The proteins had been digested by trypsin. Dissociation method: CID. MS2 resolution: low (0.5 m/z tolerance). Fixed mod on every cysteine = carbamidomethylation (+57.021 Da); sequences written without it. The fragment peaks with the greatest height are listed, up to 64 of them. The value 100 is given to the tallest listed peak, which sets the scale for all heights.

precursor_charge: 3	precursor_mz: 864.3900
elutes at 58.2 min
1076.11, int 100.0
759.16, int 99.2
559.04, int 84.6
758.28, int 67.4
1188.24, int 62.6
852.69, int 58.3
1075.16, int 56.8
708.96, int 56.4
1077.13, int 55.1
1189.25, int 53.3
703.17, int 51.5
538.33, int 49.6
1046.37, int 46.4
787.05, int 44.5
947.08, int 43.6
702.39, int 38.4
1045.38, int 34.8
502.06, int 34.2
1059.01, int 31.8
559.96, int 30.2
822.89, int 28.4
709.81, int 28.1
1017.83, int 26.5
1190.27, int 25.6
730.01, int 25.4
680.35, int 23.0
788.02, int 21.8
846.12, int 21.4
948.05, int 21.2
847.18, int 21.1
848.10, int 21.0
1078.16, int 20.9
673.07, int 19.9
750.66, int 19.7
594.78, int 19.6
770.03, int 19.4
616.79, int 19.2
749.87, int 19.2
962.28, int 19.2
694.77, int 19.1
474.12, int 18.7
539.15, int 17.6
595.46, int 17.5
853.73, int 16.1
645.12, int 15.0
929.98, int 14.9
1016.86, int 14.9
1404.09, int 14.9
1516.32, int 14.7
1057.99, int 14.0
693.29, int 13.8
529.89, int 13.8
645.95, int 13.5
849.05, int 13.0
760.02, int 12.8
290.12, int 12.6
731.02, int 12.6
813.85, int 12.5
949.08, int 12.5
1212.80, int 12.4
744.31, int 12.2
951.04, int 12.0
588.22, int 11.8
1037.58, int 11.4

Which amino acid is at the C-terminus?
R, that is, arginine.

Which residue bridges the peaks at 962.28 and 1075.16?
The gap comes to 112.88. The residue that fits is leucine or isoleucine (L/I), residue mass 113.08.

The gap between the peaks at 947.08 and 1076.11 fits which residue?
The spacing of 129.03 matches glutamate (E), whose residue mass is 129.04.

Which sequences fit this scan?
VPGYGLCTNIINGGVECGGNGPDDR [secure, 99%]

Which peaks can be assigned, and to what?
474.12 (y9(2+) or b5), 502.06 (y4), 559.04 (y5), 559.96 (y5 13C), 588.22 (y11(2+)), 616.79 (y12(2+)), 645.12 (y13(2+)), 673.07 (y6), 680.35 (b13(2+)), 702.39 (y14(2+)), 708.96 (b14(2+)), 730.01 (y7), 731.02 (y7 13C), 758.28 (b15(2+)), 759.16 (y15(2+)), 770.03 (y8-17), 787.05 (y8), 788.02 (y8 13C), 813.85 (b16-18(2+)), 822.89 (b16(2+)), 929.98 (y9-17), 947.08 (y9), 948.05 (y9 13C), 962.28 (b9), 1016.86 (b20(2+)), 1045.38 (b21(2+)), 1059.01 (y20(2+)), 1075.16 (b10), 1076.11 (y10), 1077.13 (y10 13C), 1188.24 (b11), 1189.25 (b11 13C), 1516.32 (y15)

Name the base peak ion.
Peak m/z 1076.11 -> y10: the last 10 residues (ECGGNGPDDR), charge 1+.

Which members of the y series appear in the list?
y4, y5, y6, y7, y8, y9, y10, y11, y12, y13, y14, y15 and y20.